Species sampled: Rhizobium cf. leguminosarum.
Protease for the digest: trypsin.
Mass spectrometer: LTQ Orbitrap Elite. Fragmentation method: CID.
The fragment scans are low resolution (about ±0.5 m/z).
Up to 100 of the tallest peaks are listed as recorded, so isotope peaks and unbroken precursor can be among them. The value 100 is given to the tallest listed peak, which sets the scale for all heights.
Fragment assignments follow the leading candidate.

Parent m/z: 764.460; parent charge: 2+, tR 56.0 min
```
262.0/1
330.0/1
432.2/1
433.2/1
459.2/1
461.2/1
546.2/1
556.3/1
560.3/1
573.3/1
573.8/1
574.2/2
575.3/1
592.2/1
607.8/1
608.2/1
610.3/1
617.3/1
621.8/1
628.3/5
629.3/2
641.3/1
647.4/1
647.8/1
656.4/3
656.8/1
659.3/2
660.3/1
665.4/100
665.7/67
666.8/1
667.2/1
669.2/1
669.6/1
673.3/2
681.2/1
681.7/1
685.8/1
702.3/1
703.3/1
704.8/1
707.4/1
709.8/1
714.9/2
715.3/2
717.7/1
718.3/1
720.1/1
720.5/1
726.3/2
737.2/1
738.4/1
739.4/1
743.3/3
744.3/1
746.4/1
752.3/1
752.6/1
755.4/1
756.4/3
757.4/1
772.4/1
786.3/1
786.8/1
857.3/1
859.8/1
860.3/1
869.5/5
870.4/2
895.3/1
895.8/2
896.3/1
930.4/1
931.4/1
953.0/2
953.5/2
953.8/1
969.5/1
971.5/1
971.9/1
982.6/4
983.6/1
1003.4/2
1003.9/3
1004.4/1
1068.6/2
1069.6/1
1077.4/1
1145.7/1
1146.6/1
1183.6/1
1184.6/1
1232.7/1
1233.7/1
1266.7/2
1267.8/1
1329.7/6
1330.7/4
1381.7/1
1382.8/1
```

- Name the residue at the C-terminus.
  K = lysine.

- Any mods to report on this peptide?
  No, there is none to report.

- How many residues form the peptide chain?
  It has 14 residues.

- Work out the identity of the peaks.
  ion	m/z
y(6)	628.3
y(7) +K	756.4
y(8) +L	869.5
y(9) +L	982.6
y(12) +PSY	1329.7
y(12)^2+	665.4
y(13)^2+ +V	714.9
b(6)	659.3
y(12)-H2O^2+	656.4
y(6) iso1	629.3
b(6) iso1	660.3
y(7) iso1	757.4
y(8) iso1	870.4
y(9) iso1	983.6
y(12) iso1	1330.7

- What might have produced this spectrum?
  VVPSYLLKPVAVDK
Reliability: 99%